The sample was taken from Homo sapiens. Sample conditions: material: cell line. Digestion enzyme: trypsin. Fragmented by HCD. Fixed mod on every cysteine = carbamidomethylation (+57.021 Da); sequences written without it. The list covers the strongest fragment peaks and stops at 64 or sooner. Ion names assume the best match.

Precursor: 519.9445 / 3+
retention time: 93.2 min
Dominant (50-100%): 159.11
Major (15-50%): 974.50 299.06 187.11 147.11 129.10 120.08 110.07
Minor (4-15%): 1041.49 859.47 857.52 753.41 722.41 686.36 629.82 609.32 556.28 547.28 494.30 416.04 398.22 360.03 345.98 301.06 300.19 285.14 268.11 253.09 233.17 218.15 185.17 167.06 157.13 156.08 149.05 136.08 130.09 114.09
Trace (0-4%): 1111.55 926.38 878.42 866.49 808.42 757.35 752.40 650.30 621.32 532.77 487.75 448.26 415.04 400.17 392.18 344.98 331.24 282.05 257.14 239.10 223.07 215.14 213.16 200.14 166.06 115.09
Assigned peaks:
110.07  H immonium
120.08  F immonium
129.10  y1-H2O
130.09  y1-NH3
136.08  Y immonium
147.11  y1
159.11  a2
185.17  int(VI-CO)
187.11  b2
200.14  y2-H2O
213.16  int(VI)
218.15  y2
253.09  int(HN(+0.98))
257.14  int(FH-CO)
285.14  int(FH)
300.19  b3
331.24  y3
392.18  int(LDY)
398.22  int(IFH)
400.17  int(FHN(+0.98))
487.75  y8^2
494.30  y4
532.77  b9^2
547.28  y9-H2O^2
556.28  y9^2
609.32  y5
629.82  y10^2
686.36  y11^2
722.41  y6
859.47  y7
974.50  y8
Top hit: SVIFHN(+0.98)HLDYLAK, probability 99%
Modified residues: deamidation on N6; Elemental formula: C73H108N18O20; Theoretical neutral mass: 1556.7987 Da; Precursor error: +8.3 ppm; Share of listed intensity explained: 71%; Cleavages seen: 11 of 12; Source protein: WD repeat and HMG-box DNA-binding protein 1 (WDHD1, O75717); Protein positions: 732-744; Organism: Homo sapiens; Precursor neutral mass: 1556.812 Da; Stretches of unproven order: S1-V2